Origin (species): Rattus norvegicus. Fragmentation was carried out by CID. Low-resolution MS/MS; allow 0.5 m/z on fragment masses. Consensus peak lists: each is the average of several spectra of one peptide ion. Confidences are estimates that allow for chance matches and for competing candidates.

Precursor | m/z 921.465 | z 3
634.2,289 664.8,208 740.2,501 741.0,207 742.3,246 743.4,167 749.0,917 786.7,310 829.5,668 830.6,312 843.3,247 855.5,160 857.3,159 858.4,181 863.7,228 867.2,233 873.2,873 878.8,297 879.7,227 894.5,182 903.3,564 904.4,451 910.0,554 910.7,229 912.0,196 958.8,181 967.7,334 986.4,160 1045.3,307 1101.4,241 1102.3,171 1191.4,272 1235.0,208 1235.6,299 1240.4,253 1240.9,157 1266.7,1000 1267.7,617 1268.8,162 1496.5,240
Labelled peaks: {"b11": 1266.7, "y15^2+": 749.0, "b7": 829.5, "b11 isotope": 1267.7, "y19^2+": 967.7, "b7 isotope": 830.6, "b14^2+": 786.7, "y24^2+": 1235.6, "b17^2+": 878.8, "b11^2+": 634.2, "y12": 1191.4, "b24^2+": 1240.4, "b16^2+": 843.3, "y15": 1496.5, "y13^2+": 664.8}
Putative IDs:
  HRPLIVLPPKDPAHGGASSEMSSNHQ (0.90)
Elemental formula: C118H188N38O37S | Theoretical neutral mass: 2761.3718 Da | Explained intensity: 47% | Bonds covered: 8 of 25 | From protein: Insulin-like growth factor 2 (Igf2, P01346) | Position in protein: 155-180 | Protein's organism: Rattus norvegicus | Order not shown by the fragments: H1-R2, P3-L7, P8-D11, P12-A13, S18-N24, H25-Q26